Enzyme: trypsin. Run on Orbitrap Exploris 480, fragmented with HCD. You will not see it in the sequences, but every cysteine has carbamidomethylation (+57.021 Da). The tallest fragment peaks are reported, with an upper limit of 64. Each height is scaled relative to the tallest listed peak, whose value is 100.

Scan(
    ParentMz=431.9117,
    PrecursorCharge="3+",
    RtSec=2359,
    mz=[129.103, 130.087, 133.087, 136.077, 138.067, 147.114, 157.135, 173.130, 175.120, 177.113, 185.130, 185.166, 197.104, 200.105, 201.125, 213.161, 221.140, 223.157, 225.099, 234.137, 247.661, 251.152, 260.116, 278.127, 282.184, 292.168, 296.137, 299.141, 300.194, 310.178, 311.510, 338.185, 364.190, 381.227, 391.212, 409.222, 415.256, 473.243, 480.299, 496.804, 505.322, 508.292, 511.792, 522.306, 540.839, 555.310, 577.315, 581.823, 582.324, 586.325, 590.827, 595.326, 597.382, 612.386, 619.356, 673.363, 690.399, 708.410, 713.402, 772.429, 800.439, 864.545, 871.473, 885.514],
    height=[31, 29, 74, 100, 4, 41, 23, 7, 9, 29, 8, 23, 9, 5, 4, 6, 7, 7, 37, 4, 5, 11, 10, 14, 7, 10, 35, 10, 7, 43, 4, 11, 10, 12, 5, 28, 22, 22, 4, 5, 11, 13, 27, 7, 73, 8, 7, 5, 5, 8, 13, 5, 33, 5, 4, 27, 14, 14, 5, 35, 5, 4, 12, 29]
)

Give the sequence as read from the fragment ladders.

The neutral mass is 1292.713 Da for the 3+ precursor at m/z 431.9117.

The y series goes from the C-terminus, and its starting value is water plus a proton (19.018):
y1 147.114: +128.096 = K
y2 310.178: +163.064 = Y
y3 473.243: +163.065 = Y
y4 586.325: +113.082 = L/I
y5 673.363: +87.038 = S
y6 772.429: +99.066 = V
y7 885.514: +113.085 = L/I
From: last y ion; to: whole peptide (MH+); difference: 408.21 = residues not identified by this step

b-ion ladder, read starting at the N-terminus, from a single proton (1.007):
b2 185.130: +184.123 = a gap that may be A + L/I (this step gives no order)
b4 409.222: +224.092 = a gap that may be H + S (this step gives no order)
b5 522.306: +113.084 = L/I
b7 708.410: +186.104 = a gap that may be S + V (this step gives no order)

Sequence with mass gaps: <gap 184.123><gap 224.092>LVSLYYK. L is written for L/I.

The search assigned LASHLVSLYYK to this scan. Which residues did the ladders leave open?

The gap of 184.123 is LA, calculated 184.121.
The gap of 224.092 is SH, calculated 224.091.
Whole peptide: calculated 1292.713 Da, measured 1292.713.

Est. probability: 99%
Fragment matches: y1 at 147.114, y2 at 310.178, y3 at 473.243, y4 at 586.325, y5 at 673.363, y6 at 772.429, y7 at 885.514, y8^2 at 511.792, y9^2 at 555.310, y10^2 at 590.827, b2 at 185.130, b4 at 409.222, b5 at 522.306, b7 at 708.410, y1-18 at 129.103, y1-17 at 130.087, y2-18 at 292.168, y10-18^2 at 581.823, b4-18 at 391.212, b7-18 at 690.399, a2 at 157.135, a4 at 381.227, int SL-28 at 173.130, int LV-28 at 185.166, int SH-28 at 197.104, int SL at 201.125, int LV at 213.161, int HL-28 at 223.157, int SH at 225.099, int HL at 251.152, int ASH-18 at 278.127, int LVS-18 at 282.184, int ASH at 296.137, int LVS at 300.194, int SHL at 338.185, int SLY at 364.190, imm(Y) at 136.077, y10-18^2 M+1 at 582.324